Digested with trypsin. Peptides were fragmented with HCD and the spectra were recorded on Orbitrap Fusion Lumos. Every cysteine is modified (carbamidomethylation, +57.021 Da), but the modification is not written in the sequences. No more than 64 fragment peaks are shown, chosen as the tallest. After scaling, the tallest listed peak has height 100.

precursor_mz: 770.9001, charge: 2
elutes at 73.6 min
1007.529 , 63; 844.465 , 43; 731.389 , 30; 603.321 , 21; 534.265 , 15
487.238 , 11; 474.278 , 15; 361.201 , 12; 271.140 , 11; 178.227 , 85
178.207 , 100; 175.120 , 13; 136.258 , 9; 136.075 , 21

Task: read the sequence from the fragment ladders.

Precursor: m/z 770.9001; charge: 2+; neutral mass: 1539.786 Da.

y series from the C-terminal end, starting value H2O + H+ (19.018):
y1 175.120: +156.102 = R
y2 361.201: +186.081 = W
y3 474.278: +113.077 = L/I
y4 603.321: +129.043 = E
y5 731.389: +128.068 = Q
y6 844.465: +113.076 = L/I
y7 1007.529: +163.064 = Y
What remains between the final y ion and the whole peptide (MH+)? 533.26 = a gap, not read here

What the steps support is [gap 533.26]YLQELWR; they leave the rest open. Leu and Ile weigh the same, so both are written L.

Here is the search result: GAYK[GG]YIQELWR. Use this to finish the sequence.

533.26 Da is GAYK[GG], whose residues add up to 533.260.
Whole peptide: calculated 1539.783 Da, measured 1539.786.

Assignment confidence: very strong
Identified fragments: 136.075 imm Y, 175.120 y1, 361.201 y2, 474.278 y3, 534.265 b4, 603.321 y4, 731.389 y5, 844.465 y6, 1007.529 y7